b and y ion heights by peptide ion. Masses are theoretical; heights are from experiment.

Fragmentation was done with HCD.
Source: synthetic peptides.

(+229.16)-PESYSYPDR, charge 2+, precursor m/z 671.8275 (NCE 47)
#1 Mz: 1016.432 | int: 10 | label: y8
#2 Mz: 887.389 | int: 50 | label: y7
#3 Mz: 800.357 | int: 20 | label: y6
#4 Mz: 793.393 | int: 120 | label: b5
#5 Mz: 706.361 | int: 130 | label: b4
#6 Mz: 637.294 | int: 40 | label: y5
#7 Mz: 550.262 | int: 60 | label: y4
#8 Mz: 543.298 | int: 230 | label: b3
#9 Mz: 456.266 | int: 200 | label: b2
#10 Mz: 387.199 | int: 190 | label: y3
#11 Mz: 327.223 | int: 10 | label: b1
#12 Mz: 290.146 | int: 30 | label: y2
#13 Mz: 175.119 | int: 999 | label: y1

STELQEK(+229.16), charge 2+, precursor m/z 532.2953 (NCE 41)
#1 Mz: 875.504 | int: 100 | label: y5
#2 Mz: 746.461 | int: 320 | label: y4
#3 Mz: 633.377 | int: 789 | label: y3
#4 Mz: 505.318 | int: 999 | label: y2
#5 Mz: 431.214 | int: 30 | label: b4
#6 Mz: 376.276 | int: 979 | label: y1
#7 Mz: 318.130 | int: 200 | label: b3
#8 Mz: 189.087 | int: 210 | label: b2

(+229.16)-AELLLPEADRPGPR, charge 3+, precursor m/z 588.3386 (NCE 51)
#1 Mz: 994.506 | int: 10 | label: y9
#2 Mz: 769.502 | int: 10 | label: b5
#3 Mz: 656.418 | int: 140 | label: b4
#4 Mz: 543.334 | int: 539 | label: b3
#5 Mz: 497.757 | int: 20 | label: y9++
#6 Mz: 430.250 | int: 999 | label: b2
#7 Mz: 426.246 | int: 300 | label: y4
#8 Mz: 384.709 | int: 20 | label: y7++
#9 Mz: 329.193 | int: 50 | label: y3
#10 Mz: 301.207 | int: 190 | label: b1
#11 Mz: 291.677 | int: 60 | label: y5++
#12 Mz: 272.172 | int: 30 | label: y2
#13 Mz: 213.627 | int: 10 | label: y4++
#14 Mz: 175.119 | int: 100 | label: y1